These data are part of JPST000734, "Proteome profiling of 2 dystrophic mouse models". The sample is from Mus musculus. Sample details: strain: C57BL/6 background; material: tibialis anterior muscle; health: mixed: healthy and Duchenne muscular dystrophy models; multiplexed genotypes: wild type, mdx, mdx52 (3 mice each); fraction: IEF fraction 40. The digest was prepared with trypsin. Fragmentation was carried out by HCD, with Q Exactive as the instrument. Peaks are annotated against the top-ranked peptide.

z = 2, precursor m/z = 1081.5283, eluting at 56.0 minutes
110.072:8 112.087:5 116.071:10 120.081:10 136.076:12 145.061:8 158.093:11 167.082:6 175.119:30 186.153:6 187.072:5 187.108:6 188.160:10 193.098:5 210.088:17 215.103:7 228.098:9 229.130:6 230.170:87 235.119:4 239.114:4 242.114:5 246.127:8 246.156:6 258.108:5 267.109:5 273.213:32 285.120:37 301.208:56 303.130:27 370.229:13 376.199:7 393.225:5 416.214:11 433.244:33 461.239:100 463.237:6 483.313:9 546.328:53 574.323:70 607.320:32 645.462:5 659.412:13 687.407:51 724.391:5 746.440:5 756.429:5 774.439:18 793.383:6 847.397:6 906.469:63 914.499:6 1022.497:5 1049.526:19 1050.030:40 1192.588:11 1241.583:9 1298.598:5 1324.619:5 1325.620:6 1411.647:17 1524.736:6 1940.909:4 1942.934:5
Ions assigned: {"imm. R-NH3": 112.087, "imm. F": 120.081, "imm. Y": 136.076, "y1-NH3": 158.093, "y1": 175.119, "internal GE": 187.072, "internal AE(+14.02)-CO": 187.108, "internal AE(+14.02)": 215.103, "y2-NH3": 229.130, "tag ion": 230.170, "y2": 246.156, "internal GEA": 258.108, "a1": 273.213, "b1": 301.208, "y3-NH3": 376.199, "y3": 393.225, "a2": 433.244, "b2": 461.239, "a3": 546.328, "b3": 574.323, "y5": 607.320, "a4": 659.412, "b4": 687.407, "a5": 746.440, "b5-H2O": 756.429, "b5": 774.439, "y7": 793.383, "y8": 906.469, "b7-CH4SO": 914.499, "prec-CH4SO++": 1049.526, "prec-CH4SO++ iso1": 1050.030, "b9-CH4SO": 1192.588, "y11": 1241.583, "y12-CH4SO": 1324.619, "y12-CH4SO iso1": 1325.620, "y13-CH4SO": 1411.647, "y14-CH4SO": 1524.736}
Match: (+229.16)-AC(+57.02)LISM(+15.99)GYDLGEAE(+14.02)FAR (85%)
PTMs: a TMT 6/10/11-plex tag on the N-terminus, carbamidomethylation on C2, oxidation on M6 and methylation on E14; Elemental formula: C91[13C]4H149N22[15N]O30S2; Monoisotopic mass: 2161.0387 Da; Precursor error: +1.6 ppm; Cleavages seen: 12 of 16; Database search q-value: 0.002; From protein: Alpha-actinin-2 (Actn2, Q9JI91); Residues: 780-796; Protein's organism: Mus musculus; Observed mass: 2161.042 Da